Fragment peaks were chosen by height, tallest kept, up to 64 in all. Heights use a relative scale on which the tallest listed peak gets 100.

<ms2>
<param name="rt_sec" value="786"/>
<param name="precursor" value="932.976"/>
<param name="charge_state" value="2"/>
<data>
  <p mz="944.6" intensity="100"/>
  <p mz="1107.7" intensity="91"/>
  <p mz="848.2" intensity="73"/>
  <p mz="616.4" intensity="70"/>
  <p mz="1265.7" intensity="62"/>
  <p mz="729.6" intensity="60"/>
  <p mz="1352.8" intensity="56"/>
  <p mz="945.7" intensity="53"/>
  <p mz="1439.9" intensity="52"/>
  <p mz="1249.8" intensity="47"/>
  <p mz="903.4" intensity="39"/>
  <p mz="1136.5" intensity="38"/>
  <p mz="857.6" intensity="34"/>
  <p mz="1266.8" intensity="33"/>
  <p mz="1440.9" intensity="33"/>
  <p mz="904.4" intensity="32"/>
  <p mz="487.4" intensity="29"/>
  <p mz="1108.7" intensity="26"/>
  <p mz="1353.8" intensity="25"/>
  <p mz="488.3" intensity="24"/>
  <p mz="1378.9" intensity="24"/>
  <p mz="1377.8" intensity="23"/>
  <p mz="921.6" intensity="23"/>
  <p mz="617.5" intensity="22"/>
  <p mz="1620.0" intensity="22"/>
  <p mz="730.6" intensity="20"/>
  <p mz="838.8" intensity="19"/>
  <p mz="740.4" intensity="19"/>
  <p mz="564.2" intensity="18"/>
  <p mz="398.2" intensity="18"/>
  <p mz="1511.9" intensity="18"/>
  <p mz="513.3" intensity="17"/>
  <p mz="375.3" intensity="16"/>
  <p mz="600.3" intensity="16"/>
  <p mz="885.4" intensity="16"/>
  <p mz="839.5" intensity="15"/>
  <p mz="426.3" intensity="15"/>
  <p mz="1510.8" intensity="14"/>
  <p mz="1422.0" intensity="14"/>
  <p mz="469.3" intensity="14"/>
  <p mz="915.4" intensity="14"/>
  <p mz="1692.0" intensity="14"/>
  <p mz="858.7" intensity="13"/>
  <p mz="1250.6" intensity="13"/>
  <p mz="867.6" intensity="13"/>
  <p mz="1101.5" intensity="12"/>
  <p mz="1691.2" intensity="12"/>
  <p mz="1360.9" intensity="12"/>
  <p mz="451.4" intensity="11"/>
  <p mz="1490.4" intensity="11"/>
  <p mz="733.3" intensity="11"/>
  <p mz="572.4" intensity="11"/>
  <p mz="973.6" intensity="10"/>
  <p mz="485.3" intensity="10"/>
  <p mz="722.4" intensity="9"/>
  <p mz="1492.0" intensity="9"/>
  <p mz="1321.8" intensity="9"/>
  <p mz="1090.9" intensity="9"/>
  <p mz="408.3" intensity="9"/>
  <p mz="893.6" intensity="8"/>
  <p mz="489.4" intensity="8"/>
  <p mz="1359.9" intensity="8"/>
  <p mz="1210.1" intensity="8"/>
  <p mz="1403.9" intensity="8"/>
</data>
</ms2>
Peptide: GLPSASSGTYSQLQLQ[+0.9840]AR
Match confidence: 85%
Competing matches: GLPSASSGTYSQLQ[+0.9840]LQAR (prob. 10%)
Same sequence; the site is what is uncertain.
Calculated monoisotopic mass: 1863.9327 Da; Cleavages seen: 13 of 17; Taxon: Rattus norvegicus; Observed mass: 1863.937 Da; Stretches of unproven order: G1-L2, P3-S4, G8-T9, A17-R18
Peak assignments for the leading candidate: y3 375.3 | a5 398.2 | b5-H2O 408.3 | b5 426.3 | a6 485.3 | y4 488.3 | y4 isotope 489.4 | b6 513.3 | a7 572.4 | b7 600.3 | y5 616.4 | y5 isotope 617.5 | y6 729.6 | y6 isotope 730.6 | b9-H2O 740.4 | y16 2+ 848.2 | y7 857.6 | y7 isotope 858.7 | b10 921.6 | y8 944.6 | y8 isotope 945.7 | y9 1107.7 | y9 isotope 1108.7 | b12 1136.5 | b13 1249.8 | b13 isotope 1250.6 | y11 1265.7 | y11 isotope 1266.8 | y12 1352.8 | y12 isotope 1353.8 | b14 1377.8 | b14 isotope 1378.9 | y13 1439.9 | y13 isotope 1440.9 | y14 1510.8 | b16 1620.0

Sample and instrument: Biological source: Rattus norvegicus. The sample: strain: CHO; material: cells; genotype: stable expression of RNG140-GFP; treatment: anti-GFP immunoprecipitation; extract: immunoprecipitate, in-gel trypsin digest. Digestion protease: trypsin. The peptides were measured on LTQ Orbitrap Elite. MS2 resolution: low (0.5 m/z tolerance).